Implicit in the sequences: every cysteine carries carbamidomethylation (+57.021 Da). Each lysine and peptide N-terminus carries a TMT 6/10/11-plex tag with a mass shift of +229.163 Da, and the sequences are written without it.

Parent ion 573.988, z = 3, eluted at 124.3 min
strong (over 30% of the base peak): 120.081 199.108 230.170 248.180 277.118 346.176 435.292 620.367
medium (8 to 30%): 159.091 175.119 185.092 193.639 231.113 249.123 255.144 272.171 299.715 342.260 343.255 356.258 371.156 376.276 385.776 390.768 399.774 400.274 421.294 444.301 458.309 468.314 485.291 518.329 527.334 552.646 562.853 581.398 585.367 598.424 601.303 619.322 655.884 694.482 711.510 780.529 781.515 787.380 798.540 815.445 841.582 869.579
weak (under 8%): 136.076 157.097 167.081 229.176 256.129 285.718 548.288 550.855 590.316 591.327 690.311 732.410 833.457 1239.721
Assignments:
ion	m/z
b1++ +R	193.639
b3 +VI	598.424
b3++	299.715
b4 +I	711.510
b4++	356.258
b5 +S	798.540
b5++	399.774
b6 +A	869.579
b6++	435.292
b8++ +PS	527.334
b9++ +A	562.853
b10 +D	1239.721
b10++	620.367
b11++ +A	655.884
y2-CH4SO	249.123
y3-CH4SO	346.176
y7-CH4SO	690.311
b2-NH3	468.314
b3-NH3	581.398
b4-NH3	694.482
b5-H2O	780.529
b5-NH3	781.515
b5-H2O++	390.768
b8-H2O++	518.329
a6	841.582
prec-CH4SO+++	552.646
int SAP	256.129
int PSAD	371.156
imm(F)	120.081
whole tag	230.170
b5++ iso1	400.274
Candidates:
- RVIISAPSADAPM(ox)F (80%)
- RVIISAPSADAP(ox)MF (10%)
Source protein: Glyceraldehyde-3-phosphate dehydrogenase (GAPDH, P04406)
Protein positions: 118-131
Measured neutral mass: 1718.942 Da

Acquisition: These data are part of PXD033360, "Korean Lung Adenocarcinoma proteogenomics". Source organism: Homo sapiens. The digesting enzyme was trypsin. Fragment spectra were generated by HCD and measured on Q Exactive.